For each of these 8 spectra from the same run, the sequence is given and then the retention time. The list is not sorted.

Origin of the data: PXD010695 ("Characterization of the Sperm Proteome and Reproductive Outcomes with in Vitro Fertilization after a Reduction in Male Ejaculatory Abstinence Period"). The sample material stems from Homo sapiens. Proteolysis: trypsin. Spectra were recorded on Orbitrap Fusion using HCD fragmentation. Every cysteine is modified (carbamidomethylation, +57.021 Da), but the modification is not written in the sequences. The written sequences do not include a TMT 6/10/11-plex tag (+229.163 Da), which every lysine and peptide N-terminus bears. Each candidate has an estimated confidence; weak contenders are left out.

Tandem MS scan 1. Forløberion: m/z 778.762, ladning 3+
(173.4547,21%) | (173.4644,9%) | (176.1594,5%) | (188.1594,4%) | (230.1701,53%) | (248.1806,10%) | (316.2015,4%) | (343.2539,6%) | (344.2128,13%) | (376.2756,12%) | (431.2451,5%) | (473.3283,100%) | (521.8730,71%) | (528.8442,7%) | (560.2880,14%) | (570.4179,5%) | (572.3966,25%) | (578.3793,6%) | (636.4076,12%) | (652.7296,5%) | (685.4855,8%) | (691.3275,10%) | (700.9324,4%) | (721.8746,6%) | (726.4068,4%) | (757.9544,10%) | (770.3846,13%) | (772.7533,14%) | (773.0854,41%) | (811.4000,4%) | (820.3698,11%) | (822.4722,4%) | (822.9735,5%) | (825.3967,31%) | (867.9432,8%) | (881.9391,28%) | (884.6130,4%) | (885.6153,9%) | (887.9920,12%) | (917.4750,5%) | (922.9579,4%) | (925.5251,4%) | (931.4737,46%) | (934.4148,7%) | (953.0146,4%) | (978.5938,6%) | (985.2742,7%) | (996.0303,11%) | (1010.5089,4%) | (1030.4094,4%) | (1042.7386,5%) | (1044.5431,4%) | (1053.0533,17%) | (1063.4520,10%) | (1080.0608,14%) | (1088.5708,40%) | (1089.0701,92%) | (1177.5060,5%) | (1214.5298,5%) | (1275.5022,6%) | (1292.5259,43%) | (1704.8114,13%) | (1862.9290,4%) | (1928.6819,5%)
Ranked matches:
* NSEMENENDKIVPK (0.90)
Peaks accounted for:
(173.4547,21%) "?" | (173.4644,9%) "?" | (176.1594,5%) "?" | (188.1594,4%) "?" | (230.1701,53%) "whole tag" | (248.1806,10%) "?" | (316.2015,4%) "?" | (343.2539,6%) "?" | (344.2128,13%) "b1+" | (376.2756,12%) "y1+" | (431.2451,5%) "b2+" | (473.3283,100%) "y2+" | (521.8730,71%) "y5++" | (528.8442,7%) "?" | (560.2880,14%) "b3+" | (570.4179,5%) "int(KIV)" | (572.3966,25%) "y3+" | (578.3793,6%) "?" | (636.4076,12%) "y7++" | (652.7296,5%) "?" | (685.4855,8%) "y4+" | (691.3275,10%) "b4+" | (700.9324,4%) "y8++" | (721.8746,6%) "?" | (726.4068,4%) "?" | (757.9544,10%) "y9++" | (770.3846,13%) "?" | (772.7533,14%) "parent-H2O+++" | (773.0854,41%) "parent-NH3+++" | (811.4000,4%) "?" | (820.3698,11%) "b5+" | (822.4722,4%) "y10++" | (822.9735,5%) "y10++ 13C" | (825.3967,31%) "b10++" | (867.9432,8%) "?" | (881.9391,28%) "b11++" | (884.6130,4%) "?" | (885.6153,9%) "?" | (887.9920,12%) "y11++" | (917.4750,5%) "?" | (922.9579,4%) "b12-NH3++" | (925.5251,4%) "?" | (931.4737,46%) "b12++" | (934.4148,7%) "b6+" | (953.0146,4%) "?" | (978.5938,6%) "?" | (985.2742,7%) "?" | (996.0303,11%) "y13++" | (1010.5089,4%) "?" | (1030.4094,4%) "?" | (1042.7386,5%) "y5+" | (1044.5431,4%) "?" | (1053.0533,17%) "?" | (1063.4520,10%) "b7+" | (1080.0608,14%) "?" | (1088.5708,40%) "?" | (1089.0701,92%) "?" | (1177.5060,5%) "b8+" | (1214.5298,5%) "?" | (1275.5022,6%) "b9-NH3+" | (1292.5259,43%) "b9+" | (1704.8114,13%) "?" | (1862.9290,4%) "?" | (1928.6819,5%) "?"
Elution time: 18.7 minutes

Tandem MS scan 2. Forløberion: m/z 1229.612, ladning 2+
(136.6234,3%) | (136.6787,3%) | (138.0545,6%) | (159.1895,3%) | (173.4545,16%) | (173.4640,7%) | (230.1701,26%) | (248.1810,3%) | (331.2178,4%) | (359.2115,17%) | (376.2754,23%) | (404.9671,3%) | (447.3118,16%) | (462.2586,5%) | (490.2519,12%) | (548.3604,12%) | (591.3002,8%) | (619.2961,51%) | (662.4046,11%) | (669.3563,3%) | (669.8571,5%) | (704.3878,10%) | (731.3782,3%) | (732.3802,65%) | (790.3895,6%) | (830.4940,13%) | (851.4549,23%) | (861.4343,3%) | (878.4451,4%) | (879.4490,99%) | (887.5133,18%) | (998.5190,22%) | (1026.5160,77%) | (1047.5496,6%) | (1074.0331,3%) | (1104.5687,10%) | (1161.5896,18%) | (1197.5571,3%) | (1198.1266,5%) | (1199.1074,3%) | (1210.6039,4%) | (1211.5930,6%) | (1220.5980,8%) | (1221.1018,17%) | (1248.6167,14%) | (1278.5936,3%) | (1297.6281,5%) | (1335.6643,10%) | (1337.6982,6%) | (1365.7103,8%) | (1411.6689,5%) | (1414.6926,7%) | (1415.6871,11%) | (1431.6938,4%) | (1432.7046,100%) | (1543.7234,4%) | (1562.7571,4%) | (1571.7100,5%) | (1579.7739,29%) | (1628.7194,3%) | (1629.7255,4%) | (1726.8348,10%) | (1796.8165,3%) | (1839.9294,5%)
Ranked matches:
* EMELFFPSSGGCGPANTAK (0.99)
Peaks accounted for:
(136.6234,3%) "?" | (136.6787,3%) "?" | (138.0545,6%) "?" | (159.1895,3%) "?" | (173.4545,16%) "?" | (173.4640,7%) "?" | (230.1701,26%) "whole tag" | (248.1810,3%) "?" | (331.2178,4%) "a1+" | (359.2115,17%) "b1+" | (376.2754,23%) "y1+" | (404.9671,3%) "?" | (447.3118,16%) "y2+" | (462.2586,5%) "a2+" | (490.2519,12%) "b2+" | (548.3604,12%) "y3+" | (591.3002,8%) "a3+" | (619.2961,51%) "b3+" | (662.4046,11%) "y4+" | (669.3563,3%) "?" | (669.8571,5%) "?" | (704.3878,10%) "a4+" | (731.3782,3%) "?" | (732.3802,65%) "b4+" | (790.3895,6%) "y14++" | (830.4940,13%) "y6+" | (851.4549,23%) "a5+" | (861.4343,3%) "b5-H2O+" | (878.4451,4%) "?" | (879.4490,99%) "b5+" | (887.5133,18%) "y7+" | (998.5190,22%) "a6+" | (1026.5160,77%) "b6+" | (1047.5496,6%) "y8+" | (1074.0331,3%) "?" | (1104.5687,10%) "y9+" | (1161.5896,18%) "y10+" | (1197.5571,3%) "?" | (1198.1266,5%) "?" | (1199.1074,3%) "?" | (1210.6039,4%) "b8+" | (1211.5930,6%) "?" | (1220.5980,8%) "parent-H2O++" | (1221.1018,17%) "parent-NH3++" | (1248.6167,14%) "y11+" | (1278.5936,3%) "?" | (1297.6281,5%) "b9+" | (1335.6643,10%) "y12+" | (1337.6982,6%) "?" | (1365.7103,8%) "?" | (1411.6689,5%) "b11+" | (1414.6926,7%) "y13-H2O+" | (1415.6871,11%) "y13-NH3+" | (1431.6938,4%) "?" | (1432.7046,100%) "y13+" | (1543.7234,4%) "?" | (1562.7571,4%) "y14-NH3+" | (1571.7100,5%) "b12+" | (1579.7739,29%) "y14+" | (1628.7194,3%) "b13+" | (1629.7255,4%) "b13+ 13C" | (1726.8348,10%) "y15+" | (1796.8165,3%) "b15+" | (1839.9294,5%) "y16+"
Elution time: 31.3 minutes

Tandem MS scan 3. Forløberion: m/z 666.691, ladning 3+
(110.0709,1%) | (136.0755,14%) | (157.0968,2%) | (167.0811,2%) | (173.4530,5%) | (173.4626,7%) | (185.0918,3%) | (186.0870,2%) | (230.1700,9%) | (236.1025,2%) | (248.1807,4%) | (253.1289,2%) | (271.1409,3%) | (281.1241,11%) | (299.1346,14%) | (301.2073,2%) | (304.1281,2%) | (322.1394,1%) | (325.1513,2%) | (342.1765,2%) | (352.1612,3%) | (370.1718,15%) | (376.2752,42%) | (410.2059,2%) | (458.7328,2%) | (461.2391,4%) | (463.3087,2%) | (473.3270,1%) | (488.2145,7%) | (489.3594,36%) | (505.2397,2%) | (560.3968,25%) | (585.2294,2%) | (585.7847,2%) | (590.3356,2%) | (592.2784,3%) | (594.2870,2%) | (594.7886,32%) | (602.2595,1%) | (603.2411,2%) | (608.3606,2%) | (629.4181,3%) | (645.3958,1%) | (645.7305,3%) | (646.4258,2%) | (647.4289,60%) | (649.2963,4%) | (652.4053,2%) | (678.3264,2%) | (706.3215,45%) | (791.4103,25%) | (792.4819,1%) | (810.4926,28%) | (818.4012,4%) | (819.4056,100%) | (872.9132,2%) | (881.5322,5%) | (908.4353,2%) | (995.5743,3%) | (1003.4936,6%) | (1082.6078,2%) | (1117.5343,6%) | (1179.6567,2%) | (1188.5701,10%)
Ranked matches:
* ACMGGLPSNAYSAIK (0.99)
Peaks accounted for:
(110.0709,1%) "?" | (136.0755,14%) "Y immonium" | (157.0968,2%) "int(PS-CO)" | (167.0811,2%) "int(PS-H2O)" | (173.4530,5%) "?" | (173.4626,7%) "?" | (185.0918,3%) "int(PS)" | (186.0870,2%) "int(NA)" | (230.1700,9%) "whole tag" | (236.1025,2%) "?" | (248.1807,4%) "?" | (253.1289,2%) "?" | (271.1409,3%) "?" | (281.1241,11%) "int(PSN-H2O)" | (299.1346,14%) "int(PSN)" | (301.2073,2%) "b1+" | (304.1281,2%) "int(AYS-H2O)" | (322.1394,1%) "int(AYS)" | (325.1513,2%) "?" | (342.1765,2%) "?" | (352.1612,3%) "?" | (370.1718,15%) "int(PSNA)" | (376.2752,42%) "y1+" | (410.2059,2%) "?" | (458.7328,2%) "?" | (461.2391,4%) "b2+" | (463.3087,2%) "?" | (473.3270,1%) "?" | (488.2145,7%) "?" | (489.3594,36%) "y2+" | (505.2397,2%) "?" | (560.3968,25%) "y3+" | (585.2294,2%) "?" | (585.7847,2%) "?" | (590.3356,2%) "y9++" | (592.2784,3%) "b3+" | (594.2870,2%) "?" | (594.7886,32%) "?" | (602.2595,1%) "?" | (603.2411,2%) "?" | (608.3606,2%) "?" | (629.4181,3%) "y4-H2O+" | (645.3958,1%) "?" | (645.7305,3%) "?" | (646.4258,2%) "?" | (647.4289,60%) "y4+" | (649.2963,4%) "b4+" | (652.4053,2%) "?" | (678.3264,2%) "a5+" | (706.3215,45%) "b5+" | (791.4103,25%) "a6+" | (792.4819,1%) "y5-H2O+" | (810.4926,28%) "y5+" | (818.4012,4%) "?" | (819.4056,100%) "b6+" | (872.9132,2%) "?" | (881.5322,5%) "y6+" | (908.4353,2%) "?" | (995.5743,3%) "y7+" | (1003.4936,6%) "b8+" | (1082.6078,2%) "y8+" | (1117.5343,6%) "b9+" | (1179.6567,2%) "y9+" | (1188.5701,10%) "b10+"
Elution time: 25.5 minutes

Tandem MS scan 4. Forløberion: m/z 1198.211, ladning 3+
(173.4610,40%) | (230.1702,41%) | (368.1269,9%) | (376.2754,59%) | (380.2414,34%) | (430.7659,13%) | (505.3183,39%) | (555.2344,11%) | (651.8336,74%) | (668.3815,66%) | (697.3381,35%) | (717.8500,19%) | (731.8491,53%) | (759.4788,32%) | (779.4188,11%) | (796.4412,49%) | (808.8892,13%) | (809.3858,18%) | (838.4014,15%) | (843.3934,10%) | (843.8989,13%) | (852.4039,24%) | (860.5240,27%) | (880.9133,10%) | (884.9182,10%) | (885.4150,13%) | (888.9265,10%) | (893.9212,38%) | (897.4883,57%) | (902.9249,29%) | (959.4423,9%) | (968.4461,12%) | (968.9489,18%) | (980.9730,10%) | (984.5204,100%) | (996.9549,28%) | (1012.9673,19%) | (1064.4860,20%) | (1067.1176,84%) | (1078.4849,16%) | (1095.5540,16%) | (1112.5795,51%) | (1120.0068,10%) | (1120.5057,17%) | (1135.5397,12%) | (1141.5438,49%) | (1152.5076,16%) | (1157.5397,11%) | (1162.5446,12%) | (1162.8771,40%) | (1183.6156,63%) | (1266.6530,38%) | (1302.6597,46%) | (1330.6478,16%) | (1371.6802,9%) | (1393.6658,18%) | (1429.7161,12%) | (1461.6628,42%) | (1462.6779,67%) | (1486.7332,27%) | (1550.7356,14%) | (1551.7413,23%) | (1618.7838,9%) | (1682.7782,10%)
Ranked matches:
* GKDTCEEDCPGSTM(+15.99)GYM(+15.99)AQSTQYEK (0.98)
Peaks accounted for:
(173.4610,40%) "?" | (230.1702,41%) "whole tag" | (368.1269,9%) "int(M(+15.99)GY)" | (376.2754,59%) "y1+" | (380.2414,34%) "b3++" | (430.7659,13%) "b4++" | (505.3183,39%) "y2+" | (555.2344,11%) "?" | (651.8336,74%) "?" | (668.3815,66%) "y3+" | (697.3381,35%) "b8++" | (717.8500,19%) "?" | (731.8491,53%) "?" | (759.4788,32%) "b3+" | (779.4188,11%) "y4-NH3+" | (796.4412,49%) "y4+" | (808.8892,13%) "?" | (809.3858,18%) "?" | (838.4014,15%) "?" | (843.3934,10%) "?" | (843.8989,13%) "?" | (852.4039,24%) "?" | (860.5240,27%) "b4+" | (880.9133,10%) "?" | (884.9182,10%) "?" | (885.4150,13%) "?" | (888.9265,10%) "?" | (893.9212,38%) "?" | (897.4883,57%) "y5+" | (902.9249,29%) "?" | (959.4423,9%) "?" | (968.4461,12%) "?" | (968.9489,18%) "?" | (980.9730,10%) "?" | (984.5204,100%) "y6+" | (996.9549,28%) "?" | (1012.9673,19%) "?" | (1064.4860,20%) "?" | (1067.1176,84%) "?" | (1078.4849,16%) "?" | (1095.5540,16%) "y7-NH3+" | (1112.5795,51%) "y7+" | (1120.0068,10%) "?" | (1120.5057,17%) "?" | (1135.5397,12%) "?" | (1141.5438,49%) "?" | (1152.5076,16%) "?" | (1157.5397,11%) "?" | (1162.5446,12%) "?" | (1162.8771,40%) "?" | (1183.6156,63%) "y8+" | (1266.6530,38%) "y9-CH4SO+" | (1302.6597,46%) "?" | (1330.6478,16%) "y9+" | (1371.6802,9%) "?" | (1393.6658,18%) "b8+" | (1429.7161,12%) "y10-CH4SO+" | (1461.6628,42%) "?" | (1462.6779,67%) "?" | (1486.7332,27%) "y11-CH4SO+" | (1550.7356,14%) "y11+" | (1551.7413,23%) "y11+ 13C" | (1618.7838,9%) "?" | (1682.7782,10%) "?"
Elution time: 18.7 minutes

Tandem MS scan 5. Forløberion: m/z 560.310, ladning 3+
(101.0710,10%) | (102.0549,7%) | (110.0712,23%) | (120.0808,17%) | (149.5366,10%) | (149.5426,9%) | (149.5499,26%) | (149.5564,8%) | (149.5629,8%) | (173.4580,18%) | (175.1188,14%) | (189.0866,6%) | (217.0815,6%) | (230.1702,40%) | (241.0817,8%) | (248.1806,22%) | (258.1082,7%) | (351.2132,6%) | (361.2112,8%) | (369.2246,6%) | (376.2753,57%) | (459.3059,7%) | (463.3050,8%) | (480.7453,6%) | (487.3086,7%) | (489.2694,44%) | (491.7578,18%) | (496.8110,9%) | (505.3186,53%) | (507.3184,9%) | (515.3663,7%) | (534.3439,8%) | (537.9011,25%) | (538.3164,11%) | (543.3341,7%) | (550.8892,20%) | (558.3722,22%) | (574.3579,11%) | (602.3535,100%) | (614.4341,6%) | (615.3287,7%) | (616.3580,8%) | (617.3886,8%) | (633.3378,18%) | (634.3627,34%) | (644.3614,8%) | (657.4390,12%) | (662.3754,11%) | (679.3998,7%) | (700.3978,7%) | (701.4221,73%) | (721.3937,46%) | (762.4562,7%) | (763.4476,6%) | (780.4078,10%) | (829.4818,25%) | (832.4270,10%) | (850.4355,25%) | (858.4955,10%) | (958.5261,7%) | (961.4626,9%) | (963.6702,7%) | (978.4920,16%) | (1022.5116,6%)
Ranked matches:
* MQLVQESEEK (0.99)
Peaks accounted for:
(101.0710,10%) "Q immonium" | (102.0549,7%) "E immonium" | (110.0712,23%) "?" | (120.0808,17%) "?" | (149.5366,10%) "?" | (149.5426,9%) "?" | (149.5499,26%) "?" | (149.5564,8%) "?" | (149.5629,8%) "?" | (173.4580,18%) "?" | (175.1188,14%) "?" | (189.0866,6%) "int(ES-CO)" | (217.0815,6%) "int(ES)" | (230.1702,40%) "whole tag" | (241.0817,8%) "?" | (248.1806,22%) "?" | (258.1082,7%) "int(QE)" | (351.2132,6%) "?" | (361.2112,8%) "b1+" | (369.2246,6%) "?" | (376.2753,57%) "y1+" | (459.3059,7%) "?" | (463.3050,8%) "?" | (480.7453,6%) "y6-H2O++" | (487.3086,7%) "y2-H2O+" | (489.2694,44%) "b2+" | (491.7578,18%) "?" | (496.8110,9%) "?" | (505.3186,53%) "y2+" | (507.3184,9%) "?" | (515.3663,7%) "?" | (534.3439,8%) "?" | (537.9011,25%) "?" | (538.3164,11%) "?" | (543.3341,7%) "?" | (550.8892,20%) "?" | (558.3722,22%) "?" | (574.3579,11%) "a3+" | (602.3535,100%) "b3+" | (614.4341,6%) "?" | (615.3287,7%) "?" | (616.3580,8%) "?" | (617.3886,8%) "?" | (633.3378,18%) "?" | (634.3627,34%) "y3+" | (644.3614,8%) "?" | (657.4390,12%) "?" | (662.3754,11%) "?" | (679.3998,7%) "?" | (700.3978,7%) "?" | (701.4221,73%) "b4+" | (721.3937,46%) "y4+" | (762.4562,7%) "?" | (763.4476,6%) "?" | (780.4078,10%) "?" | (829.4818,25%) "b5+" | (832.4270,10%) "y5-H2O+" | (850.4355,25%) "y5+" | (858.4955,10%) "?" | (958.5261,7%) "b6+" | (961.4626,9%) "y6-NH3+" | (963.6702,7%) "?" | (978.4920,16%) "y6+" | (1022.5116,6%) "?"
Elution time: 22.4 minutes

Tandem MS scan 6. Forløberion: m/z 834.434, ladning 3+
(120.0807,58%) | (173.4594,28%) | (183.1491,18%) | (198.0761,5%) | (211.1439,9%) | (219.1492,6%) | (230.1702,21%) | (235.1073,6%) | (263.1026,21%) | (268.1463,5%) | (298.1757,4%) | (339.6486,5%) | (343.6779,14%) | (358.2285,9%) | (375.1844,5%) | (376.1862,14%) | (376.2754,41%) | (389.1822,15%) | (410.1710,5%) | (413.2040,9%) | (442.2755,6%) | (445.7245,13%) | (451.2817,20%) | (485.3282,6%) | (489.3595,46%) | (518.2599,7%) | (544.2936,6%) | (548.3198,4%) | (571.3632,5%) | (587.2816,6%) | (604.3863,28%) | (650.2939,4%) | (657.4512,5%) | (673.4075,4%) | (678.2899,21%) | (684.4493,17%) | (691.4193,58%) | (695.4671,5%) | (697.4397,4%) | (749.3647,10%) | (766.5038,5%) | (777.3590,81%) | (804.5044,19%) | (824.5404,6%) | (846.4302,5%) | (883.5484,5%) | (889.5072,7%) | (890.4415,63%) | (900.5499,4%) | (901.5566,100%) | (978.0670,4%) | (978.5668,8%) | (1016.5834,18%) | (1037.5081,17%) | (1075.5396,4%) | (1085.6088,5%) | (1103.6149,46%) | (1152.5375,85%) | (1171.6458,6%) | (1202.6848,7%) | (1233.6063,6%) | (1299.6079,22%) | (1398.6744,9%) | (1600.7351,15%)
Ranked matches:
* QCCVLFDFVSDPLSDLK (0.99)
Peaks accounted for:
(120.0807,58%) "F immonium" | (173.4594,28%) "?" | (183.1491,18%) "int(PL-CO)" | (198.0761,5%) "?" | (211.1439,9%) "int(PL)" | (219.1492,6%) "?" | (230.1702,21%) "whole tag" | (235.1073,6%) "int(FD-CO)" | (263.1026,21%) "int(FD)" | (268.1463,5%) "?" | (298.1757,4%) "int(PLS)" | (339.6486,5%) "?" | (343.6779,14%) "?" | (358.2285,9%) "b1+" | (375.1844,5%) "?" | (376.1862,14%) "int(LFD)" | (376.2754,41%) "y1+" | (389.1822,15%) "?" | (410.1710,5%) "int(FDF)" | (413.2040,9%) "int(SDPL)" | (442.2755,6%) "y6-H2O++" | (445.7245,13%) "?" | (451.2817,20%) "y6++" | (485.3282,6%) "?" | (489.3595,46%) "y2+" | (518.2599,7%) "b2+" | (544.2936,6%) "?" | (548.3198,4%) "?" | (571.3632,5%) "?" | (587.2816,6%) "?" | (604.3863,28%) "y3+" | (650.2939,4%) "a3+" | (657.4512,5%) "?" | (673.4075,4%) "y4-H2O+" | (678.2899,21%) "b3+" | (684.4493,17%) "?" | (691.4193,58%) "y4+" | (695.4671,5%) "?" | (697.4397,4%) "?" | (749.3647,10%) "a4+" | (766.5038,5%) "?" | (777.3590,81%) "b4+" | (804.5044,19%) "y5+" | (824.5404,6%) "?" | (846.4302,5%) "?" | (883.5484,5%) "y6-H2O+" | (889.5072,7%) "?" | (890.4415,63%) "b5+" | (900.5499,4%) "?" | (901.5566,100%) "y6+" | (978.0670,4%) "?" | (978.5668,8%) "?" | (1016.5834,18%) "y7+" | (1037.5081,17%) "b6+" | (1075.5396,4%) "?" | (1085.6088,5%) "y8-H2O+" | (1103.6149,46%) "y8+" | (1152.5375,85%) "b7+" | (1171.6458,6%) "?" | (1202.6848,7%) "y9+" | (1233.6063,6%) "?" | (1299.6079,22%) "b8+" | (1398.6744,9%) "b9+" | (1600.7351,15%) "b11+"
Elution time: 36.5 minutes

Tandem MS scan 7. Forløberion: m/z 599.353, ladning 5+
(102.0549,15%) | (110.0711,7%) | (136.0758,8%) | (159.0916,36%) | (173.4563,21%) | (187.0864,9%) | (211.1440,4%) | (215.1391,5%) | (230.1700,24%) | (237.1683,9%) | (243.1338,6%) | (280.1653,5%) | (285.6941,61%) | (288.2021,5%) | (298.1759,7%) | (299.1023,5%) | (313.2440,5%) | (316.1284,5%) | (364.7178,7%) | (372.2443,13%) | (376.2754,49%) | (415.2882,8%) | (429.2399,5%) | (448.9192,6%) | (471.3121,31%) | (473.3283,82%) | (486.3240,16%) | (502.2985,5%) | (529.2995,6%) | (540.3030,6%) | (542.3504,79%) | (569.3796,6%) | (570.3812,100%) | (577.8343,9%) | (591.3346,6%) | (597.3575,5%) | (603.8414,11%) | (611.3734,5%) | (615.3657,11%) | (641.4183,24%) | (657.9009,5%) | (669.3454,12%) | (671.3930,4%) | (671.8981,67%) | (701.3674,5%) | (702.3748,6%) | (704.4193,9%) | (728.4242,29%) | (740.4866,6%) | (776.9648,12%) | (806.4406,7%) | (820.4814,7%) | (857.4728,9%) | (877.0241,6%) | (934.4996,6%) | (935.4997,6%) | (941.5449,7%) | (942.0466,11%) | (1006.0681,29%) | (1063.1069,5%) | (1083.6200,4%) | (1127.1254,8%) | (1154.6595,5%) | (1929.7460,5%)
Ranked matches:
* AAVAWEAGKPLSIEEIEVAPPK (0.99)
Peaks accounted for:
(102.0549,15%) "E immonium" | (110.0711,7%) "?" | (136.0758,8%) "?" | (159.0916,36%) "W immonium" | (173.4563,21%) "?" | (187.0864,9%) "?" | (211.1440,4%) "int(PL)" | (215.1391,5%) "int(IE-CO)" | (230.1700,24%) "whole tag" | (237.1683,9%) "y2++" | (243.1338,6%) "int(IE)" | (280.1653,5%) "int(PLS-H2O)" | (285.6941,61%) "y3++" | (288.2021,5%) "?" | (298.1759,7%) "int(PLS)" | (299.1023,5%) "?" | (313.2440,5%) "?" | (316.1284,5%) "int(WE)" | (364.7178,7%) "?" | (372.2443,13%) "b2+" | (376.2754,49%) "y1+" | (415.2882,8%) "int(GK)" | (429.2399,5%) "?" | (448.9192,6%) "?" | (471.3121,31%) "b3+" | (473.3283,82%) "y2+" | (486.3240,16%) "int(AGK)" | (502.2985,5%) "?" | (529.2995,6%) "?" | (540.3030,6%) "int(PLSIE)" | (542.3504,79%) "b4+" | (569.3796,6%) "?" | (570.3812,100%) "y3+" | (577.8343,9%) "?" | (591.3346,6%) "?" | (597.3575,5%) "?" | (603.8414,11%) "?" | (611.3734,5%) "?" | (615.3657,11%) "int(EAGK)" | (641.4183,24%) "y4+" | (657.9009,5%) "?" | (669.3454,12%) "int(PLSIEE)" | (671.3930,4%) "?" | (671.8981,67%) "b9++" | (701.3674,5%) "?" | (702.3748,6%) "?" | (704.4193,9%) "?" | (728.4242,29%) "b5+" | (740.4866,6%) "y5+" | (776.9648,12%) "b11++" | (806.4406,7%) "?" | (820.4814,7%) "b12++" | (857.4728,9%) "b6+" | (877.0241,6%) "b13++" | (934.4996,6%) "?" | (935.4997,6%) "?" | (941.5449,7%) "b14++" | (942.0466,11%) "b14++ 13C" | (1006.0681,29%) "b15++" | (1063.1069,5%) "?" | (1083.6200,4%) "?" | (1127.1254,8%) "b17++" | (1154.6595,5%) "?" | (1929.7460,5%) "?"
Elution time: 31.1 minutes

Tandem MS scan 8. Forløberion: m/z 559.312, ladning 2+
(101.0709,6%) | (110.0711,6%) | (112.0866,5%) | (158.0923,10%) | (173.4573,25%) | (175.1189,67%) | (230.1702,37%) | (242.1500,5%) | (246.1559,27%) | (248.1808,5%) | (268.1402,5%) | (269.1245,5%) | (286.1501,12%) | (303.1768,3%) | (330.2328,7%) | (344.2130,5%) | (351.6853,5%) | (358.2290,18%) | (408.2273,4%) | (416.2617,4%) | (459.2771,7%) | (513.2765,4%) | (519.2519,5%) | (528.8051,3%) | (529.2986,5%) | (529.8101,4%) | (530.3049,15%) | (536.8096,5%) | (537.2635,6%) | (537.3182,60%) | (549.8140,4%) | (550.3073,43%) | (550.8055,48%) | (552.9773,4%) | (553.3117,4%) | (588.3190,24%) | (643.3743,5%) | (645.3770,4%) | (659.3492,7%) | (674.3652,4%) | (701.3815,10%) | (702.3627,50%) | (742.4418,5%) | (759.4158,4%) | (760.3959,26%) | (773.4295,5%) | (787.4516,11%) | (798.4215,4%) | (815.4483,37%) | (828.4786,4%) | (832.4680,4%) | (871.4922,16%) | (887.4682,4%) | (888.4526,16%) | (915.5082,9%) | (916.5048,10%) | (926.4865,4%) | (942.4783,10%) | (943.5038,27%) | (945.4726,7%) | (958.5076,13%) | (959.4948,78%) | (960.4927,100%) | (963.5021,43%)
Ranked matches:
* QTENLQR (0.99)
Peaks accounted for:
(101.0709,6%) "Q immonium" | (110.0711,6%) "?" | (112.0866,5%) "R-NH3 immonium" | (158.0923,10%) "y1-NH3+" | (173.4573,25%) "?" | (175.1189,67%) "y1+" | (230.1702,37%) "whole tag" | (242.1500,5%) "int(LQ)" | (246.1559,27%) "?" | (248.1808,5%) "?" | (268.1402,5%) "?" | (269.1245,5%) "?" | (286.1501,12%) "y2-NH3+" | (303.1768,3%) "y2+" | (330.2328,7%) "a1+" | (344.2130,5%) "?" | (351.6853,5%) "?" | (358.2290,18%) "b1+" | (408.2273,4%) "?" | (416.2617,4%) "y3+" | (459.2771,7%) "b2+" | (513.2765,4%) "y4-NH3+" | (519.2519,5%) "?" | (528.8051,3%) "?" | (529.2986,5%) "?" | (529.8101,4%) "?" | (530.3049,15%) "y4+" | (536.8096,5%) "?" | (537.2635,6%) "?" | (537.3182,60%) "?" | (549.8140,4%) "?" | (550.3073,43%) "parent-H2O++" | (550.8055,48%) "parent-H2O++ 13C" | (552.9773,4%) "?" | (553.3117,4%) "?" | (588.3190,24%) "b3+" | (643.3743,5%) "?" | (645.3770,4%) "?" | (659.3492,7%) "y5+" | (674.3652,4%) "a4+" | (701.3815,10%) "?" | (702.3627,50%) "b4+" | (742.4418,5%) "?" | (759.4158,4%) "?" | (760.3959,26%) "y6+" | (773.4295,5%) "?" | (787.4516,11%) "a5+" | (798.4215,4%) "b5-NH3+" | (815.4483,37%) "b5+" | (828.4786,4%) "?" | (832.4680,4%) "?" | (871.4922,16%) "?" | (887.4682,4%) "?" | (888.4526,16%) "?" | (915.5082,9%) "a6+" | (916.5048,10%) "a6+ 13C" | (926.4865,4%) "b6-NH3+" | (942.4783,10%) "?" | (943.5038,27%) "b6+" | (945.4726,7%) "?" | (958.5076,13%) "?" | (959.4948,78%) "?" | (960.4927,100%) "?" | (963.5021,43%) "?"
Elution time: 10.0 minutes